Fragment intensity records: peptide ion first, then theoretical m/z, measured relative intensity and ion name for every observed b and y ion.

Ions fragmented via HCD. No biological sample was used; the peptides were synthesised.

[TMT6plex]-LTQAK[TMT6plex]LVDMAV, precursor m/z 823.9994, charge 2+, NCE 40
189.123; 2 y2 | 343.254; 27 b1 | 444.302; 13 b2 | 500.831; 34 b5++ |
557.373; 29 b6++ | 572.361; 17 b3 | 606.908; 17 b7++ | 643.398; 14 b4 |
664.421; 100 b8++ | 729.941; 13 b9++ | 765.460; 6 b10++ | 1000.656; 2 b5 |
1004.601; 3 y7 | 1075.638; 3 y8 | 1203.697; 1 y9 | 1304.745; 4 y10

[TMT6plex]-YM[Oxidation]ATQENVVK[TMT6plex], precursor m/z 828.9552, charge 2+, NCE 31
376.276; 100 y1 | 393.234; 45 b1 | 475.344; 42 y2 | 540.269; 18 b2 |
574.413; 17 y3 | 611.306; 13 b3 | 632.842; 2 y9++ | 688.456; 33 y4 |
712.354; 14 b4 | 817.498; 26 y5 | 840.412; 12 b5 | 945.557; 28 y6 |
969.455; 17 b6 | 1046.604; 26 y7 | 1083.498; 13 b7 | 1117.641; 27 y8 |
1182.566; 27 b8 | 1264.677; 13 y9 | 1281.635; 31 b9

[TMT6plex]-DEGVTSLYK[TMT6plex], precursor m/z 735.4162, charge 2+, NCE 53
345.197; 100 b1 | 376.276; 26 y1 | 474.240; 61 b2 | 531.261; 85 b3 |
539.339; 17 y2 | 630.330; 30 b4 | 652.423; 3 y3 | 731.377; 16 b5 |
739.455; 3 y4 | 818.409; 9 b6 | 840.503; 2 y5

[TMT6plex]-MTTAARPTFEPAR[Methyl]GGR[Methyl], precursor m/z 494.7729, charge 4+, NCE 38
189.135; 19 y1 | 246.156; 8 y2 | 303.178; 21 y3 | 321.196; 100 y6++ |
361.211; 7 b1 | 372.537; 10 y10+++ | 385.717; 3 y7++ | 431.244; 24 b6++ |
448.249; 9 y12+++ | 459.251; 17 y8++ | 462.258; 9 b2 | 471.928; 12 y13+++ |
509.775; 20 y9++ | 530.295; 22 b8++ | 539.294; 23 y15+++ | 558.301; 96 y10++ |
563.306; 15 b3 | 577.645; 7 b14+++ | 603.829; 30 b9++ | 634.343; 25 b4 |
668.350; 60 b10++ | 705.380; 11 b5 | 716.876; 3 b11++ | 752.395; 6 b12++ |
808.437; 14 y15++ | 837.453; 32 b13++ | 861.481; 3 b6

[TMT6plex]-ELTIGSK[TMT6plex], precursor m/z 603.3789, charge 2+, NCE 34
359.213; 99 b1 | 376.276; 41 y1 | 463.308; 19 y2 | 472.297; 60 b2 |
520.329; 100 y3 | 573.345; 89 b3 | 633.413; 66 y4 | 686.429; 33 b4 |
734.461; 85 y5 | 743.450; 20 b5 | 847.545; 64 y6

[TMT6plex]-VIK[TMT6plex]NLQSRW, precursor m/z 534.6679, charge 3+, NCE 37
205.097; 17 y1 | 329.239; 53 b1 | 361.198; 5 y2 | 400.294; 30 b3++ |
442.323; 16 b2 | 448.230; 8 y3 | 457.315; 100 b4++ | 513.857; 69 b5++ |
576.289; 13 y4 | 577.887; 76 b6++ | 580.841; 21 y7++ | 621.403; 57 b7++ |
637.383; 53 y8++ | 689.373; 14 y5 | 803.416; 24 y6 | 1273.758; 9 y8

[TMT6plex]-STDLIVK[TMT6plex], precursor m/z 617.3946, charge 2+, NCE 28
317.202; 22 b1 | 376.276; 55 y1 | 418.250; 10 b2 | 475.344; 36 y2 |
533.277; 100 b3 | 588.428; 14 y3 | 646.361; 15 b4 | 701.512; 41 y4 |
759.445; 16 b5 | 816.539; 5 y5 | 858.513; 11 b6 | 917.587; 6 y6

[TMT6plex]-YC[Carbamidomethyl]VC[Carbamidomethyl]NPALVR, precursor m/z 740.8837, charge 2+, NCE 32
175.119; 89 y1 | 393.234; 56 b1 | 553.264; 33 b2 | 555.361; 22 y5 |
652.333; 33 b3 | 669.404; 11 y6 | 812.363; 33 b4 | 829.435; 33 y7 |
926.406; 100 b5 | 928.503; 22 y8 | 1088.534; 67 y9 | 1094.496; 44 b7 |
1207.580; 33 b8 | 1306.649; 22 b9

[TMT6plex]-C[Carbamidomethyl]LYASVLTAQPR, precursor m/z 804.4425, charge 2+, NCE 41
175.119; 100 y1 | 272.172; 27 y2 | 390.201; 73 b1 | 400.230; 5 y3 |
471.267; 9 y4 | 503.285; 31 b2 | 572.315; 10 y5 | 666.348; 34 b3 |
685.399; 9 y6 | 737.385; 28 b4 | 824.417; 47 b5 | 871.500; 13 y8 |
923.486; 28 b6 | 942.537; 18 y9 | 1036.570; 13 b7 | 1105.600; 19 y10 |
1137.618; 6 b8 | 1218.684; 12 y11

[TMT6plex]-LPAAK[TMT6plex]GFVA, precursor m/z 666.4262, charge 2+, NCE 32
343.254; 100 b1 | 440.307; 1 b2 | 470.323; 8 b5++ | 495.303; 17 y8++ |
498.834; 4 b6++ | 511.344; 2 b3 | 572.368; 22 b7++ | 582.381; 2 b4 |
621.902; 25 b8++ | 750.471; 2 y5 | 821.508; 2 y6 | 892.545; 1 y7 |
989.598; 35 y8

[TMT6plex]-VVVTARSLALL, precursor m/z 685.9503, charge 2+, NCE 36
132.102; 5 y1 | 245.186; 24 y2 | 329.239; 100 b1 | 372.242; 2 y7++ |
428.307; 53 b2 | 429.307; 10 y4 | 471.800; 14 b7++ | 472.300; 5 y9++ |
527.375; 32 b3 | 528.342; 18 b8++ | 563.861; 58 b9++ | 620.403; 57 b10++ |
628.423; 21 b4 | 672.440; 6 y6 | 699.460; 16 b5 | 743.477; 10 y7 |
844.525; 23 y8 | 943.594; 38 y9 | 1042.662; 79 y10 | 1055.677; 3 b8 |
1126.715; 7 b9

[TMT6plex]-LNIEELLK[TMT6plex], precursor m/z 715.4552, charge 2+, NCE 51
343.254; 80 b1 | 376.276; 41 y1 | 457.297; 100 b2 | 489.360; 15 y2 |
570.381; 18 b3 | 602.444; 5 y3 | 699.424; 31 b4 | 731.486; 2 y4 |
828.466; 16 b5 | 860.529; 1 y5 | 941.551; 2 b6